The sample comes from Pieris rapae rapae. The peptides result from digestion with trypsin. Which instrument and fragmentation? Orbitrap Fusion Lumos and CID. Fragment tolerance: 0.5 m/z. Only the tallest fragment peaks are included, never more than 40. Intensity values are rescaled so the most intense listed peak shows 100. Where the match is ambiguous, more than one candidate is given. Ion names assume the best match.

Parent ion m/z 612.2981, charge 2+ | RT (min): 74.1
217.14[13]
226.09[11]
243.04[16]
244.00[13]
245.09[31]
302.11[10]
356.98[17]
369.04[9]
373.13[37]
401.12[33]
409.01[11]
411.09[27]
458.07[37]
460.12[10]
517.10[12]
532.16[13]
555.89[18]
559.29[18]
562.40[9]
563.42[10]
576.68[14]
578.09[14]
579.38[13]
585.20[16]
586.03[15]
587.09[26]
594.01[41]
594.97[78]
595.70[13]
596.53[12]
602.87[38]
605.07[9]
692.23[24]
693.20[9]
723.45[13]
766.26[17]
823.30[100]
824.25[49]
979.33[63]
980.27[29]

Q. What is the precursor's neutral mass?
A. In daltons, 1222.582, from (m/z − 1.00728) × 2.

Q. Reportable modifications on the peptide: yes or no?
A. Negative.

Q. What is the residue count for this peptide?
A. Residue count: 11.

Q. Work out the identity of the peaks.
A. y4 = 458.07; y5 = 605.07; y6 = 692.23; y7 = 823.30; y9 = 979.33; y10++ = 555.89; b2 = 245.09; b3 = 302.11; b5 = 532.16; b7 = 766.26; a2 = 217.14; a4 = 373.13; y3 or b4 = 401.12; parent-H2O++ = 602.87; y6 isotope = 693.20; y7 isotope = 824.25; y9 isotope = 980.27

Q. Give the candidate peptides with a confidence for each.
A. LMGVMSFGPER (0.99)

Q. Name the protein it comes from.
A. Peptidase S1 domain-containing protein (PIBRA_LOCUS1450, A0A9P0X1R6, Pieris brassicae), residues 245 to 255; the same sequence is also encoded elsewhere (other genes: 1).

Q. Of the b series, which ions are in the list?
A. b2, b3, b5 and b7.

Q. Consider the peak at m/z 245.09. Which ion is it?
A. The peak at m/z 245.09 comes from b2, that is, the first 2 residues (LM), charge 1+.

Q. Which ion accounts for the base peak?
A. m/z 823.30 corresponds to y7, i.e. the last 7 residues (MSFGPER), charge 1+.